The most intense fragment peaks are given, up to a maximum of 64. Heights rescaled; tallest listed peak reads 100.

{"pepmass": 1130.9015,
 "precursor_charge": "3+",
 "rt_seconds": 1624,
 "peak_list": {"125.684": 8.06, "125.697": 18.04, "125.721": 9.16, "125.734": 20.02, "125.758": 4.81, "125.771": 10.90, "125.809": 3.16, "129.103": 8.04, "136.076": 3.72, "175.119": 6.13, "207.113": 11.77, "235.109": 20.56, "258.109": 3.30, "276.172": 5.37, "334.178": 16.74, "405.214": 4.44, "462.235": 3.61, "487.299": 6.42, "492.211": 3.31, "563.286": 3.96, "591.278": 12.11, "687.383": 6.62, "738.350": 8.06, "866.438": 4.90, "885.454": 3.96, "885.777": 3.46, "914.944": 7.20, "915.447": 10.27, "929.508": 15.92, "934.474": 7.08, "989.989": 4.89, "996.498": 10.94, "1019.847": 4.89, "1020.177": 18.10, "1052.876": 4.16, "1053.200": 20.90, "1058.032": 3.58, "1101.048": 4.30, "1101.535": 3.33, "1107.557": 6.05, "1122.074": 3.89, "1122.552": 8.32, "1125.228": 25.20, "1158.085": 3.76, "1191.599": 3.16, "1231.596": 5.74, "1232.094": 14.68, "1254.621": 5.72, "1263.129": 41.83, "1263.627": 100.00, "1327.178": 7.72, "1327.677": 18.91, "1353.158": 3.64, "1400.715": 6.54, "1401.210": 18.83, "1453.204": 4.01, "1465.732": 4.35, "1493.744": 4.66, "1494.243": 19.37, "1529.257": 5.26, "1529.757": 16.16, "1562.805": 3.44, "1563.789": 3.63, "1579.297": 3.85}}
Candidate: AYVAGEFKPNAGAHSGRDWGKFDIEAEVVNR
Match confidence: fairly confident, 90%
PTMs: none | Molecular formula: C151H224N44O46 | Backbone bonds with an ion: 14 of 30
Fragment assignments: y1 at 175.119; y4 at 487.299; y6 at 687.383; y8 at 929.508; y10 at 1191.599; y13 at 1562.805; y18(2+) at 1058.032; y23(2+) at 1263.129; y24(2+) at 1327.178; y25(2+) at 1400.715; y27(2+) at 1493.744; y28(2+) at 1529.257; y28(3+) at 1019.847; b2 at 235.109; b3 at 334.178; b4 at 405.214; b5 at 462.235; b6 at 591.278; b7 at 738.350; b8 at 866.438; b18(2+) at 914.944; b23(2+) at 1231.596; y23-17(2+) at 1254.621; a2 at 207.113; a6 at 563.286; precursor-17(3+) at 1125.228; int(AGE) at 258.109; immonium Y at 136.076; b18(2+) M+1 at 915.447; b23(2+) M+1 at 1232.094; y23(2+) M+1 at 1263.627; y24(2+) M+1 at 1327.677; y25(2+) M+1 at 1401.210; y28(2+) M+1 at 1529.757

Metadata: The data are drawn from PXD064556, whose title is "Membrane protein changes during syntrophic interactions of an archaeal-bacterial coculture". Species listed for the study: Nitratidesulfovibrio vulgaris str. Hildenborough and Methanococcus maripaludis S2. Sample details: material: whole cells; medium: CCMA medium, anaerobic, 37 °C; time: stationary phase. Enzyme used for proteolysis: trypsin. Note that the data were acquired on Orbitrap Exploris 480 with HCD fragmentation.